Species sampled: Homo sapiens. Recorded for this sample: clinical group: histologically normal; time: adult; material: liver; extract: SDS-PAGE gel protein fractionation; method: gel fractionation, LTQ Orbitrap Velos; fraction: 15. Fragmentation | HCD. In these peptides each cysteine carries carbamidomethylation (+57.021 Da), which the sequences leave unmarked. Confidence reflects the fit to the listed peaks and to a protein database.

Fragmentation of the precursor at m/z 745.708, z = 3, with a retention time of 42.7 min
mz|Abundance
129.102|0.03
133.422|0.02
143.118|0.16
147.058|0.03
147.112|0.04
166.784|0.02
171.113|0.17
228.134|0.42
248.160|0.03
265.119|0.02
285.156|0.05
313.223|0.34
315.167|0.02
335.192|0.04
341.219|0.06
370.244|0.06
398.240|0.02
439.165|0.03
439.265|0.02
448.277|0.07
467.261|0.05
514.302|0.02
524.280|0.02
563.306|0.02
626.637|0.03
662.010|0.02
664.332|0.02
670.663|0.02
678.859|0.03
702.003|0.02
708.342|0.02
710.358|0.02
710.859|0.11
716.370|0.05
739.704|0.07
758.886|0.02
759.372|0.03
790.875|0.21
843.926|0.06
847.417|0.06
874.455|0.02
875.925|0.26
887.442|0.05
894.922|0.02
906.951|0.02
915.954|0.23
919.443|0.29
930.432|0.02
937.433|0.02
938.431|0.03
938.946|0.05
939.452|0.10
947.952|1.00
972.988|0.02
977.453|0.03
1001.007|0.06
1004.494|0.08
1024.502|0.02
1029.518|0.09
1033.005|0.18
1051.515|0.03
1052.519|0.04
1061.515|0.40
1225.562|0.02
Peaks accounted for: 147.112 = y1 +K | 248.160 = y2 +T | 335.192 = y3 +S | 448.277 = y4 +L | 563.306 = y5 +D | 710.859 = y12^2+ | 790.875 = y13^2+ +C | 847.417 = y14^2+ +I | 875.925 = y15^2+ +G | 919.443 = y16^2+ +S | 947.952 = y17^2+ +G | 1004.494 = y18^2+ +L | 1033.005 = y19^2+ +G | 1061.515 = y20^2+ +G | 171.113 = b2 +LG | 228.134 = b3 +G | 341.219 = b4 +L | 398.240 = b5 +G | 129.102 = y1-H2O | 678.859 = y12-CH4SO^2+ | 843.926 = y15-CH4SO^2+ | 887.442 = y16-CH4SO^2+ | 915.954 = y17-CH4SO^2+ | 938.946 = y17-H2O^2+ | 1001.007 = y19-CH4SO^2+ | 1029.518 = y20-CH4SO^2+ | 1052.519 = y20-H2O^2+ | 467.261 = b6-H2O | 524.280 = b7-H2O | 143.118 = a2 | 313.223 = a4 | 370.244 = a5 | 739.704 = prec-H2O^3+ | 285.156 = int(GGLG) | 315.167 = int(GLGS) | 939.452 = y17-H2O^2+ iso1
Peptide call: LGGLGSGICPNRETLM[Oxidation]DLSTK (0.99)
Cleavages seen: 14 of 20